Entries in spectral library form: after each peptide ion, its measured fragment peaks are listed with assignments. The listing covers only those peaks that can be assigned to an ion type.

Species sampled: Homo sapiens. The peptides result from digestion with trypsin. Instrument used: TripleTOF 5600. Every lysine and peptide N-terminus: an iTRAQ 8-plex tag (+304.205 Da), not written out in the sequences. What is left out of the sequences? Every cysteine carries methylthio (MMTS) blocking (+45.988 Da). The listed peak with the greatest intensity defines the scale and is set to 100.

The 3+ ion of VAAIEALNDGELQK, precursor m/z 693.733
102.056	8	E immonium
185.128	6	AI internal
187.072	6	GE internal
287.100	7	NDG internal
302.099	7	DGE internal
305.209	18	whole tag
376.284	10	a1
404.279	51	b1
451.316	68	y1
475.316	43	b2
518.362	6	a3
546.352	100	b3
562.350	26	y2-NH3
579.376	24	y2
659.438	43	b4
788.485	8	b5
859.513	45	b6
878.527	9	y5
972.604	10	b7
993.544	6	y6
Reliability: confident, 99%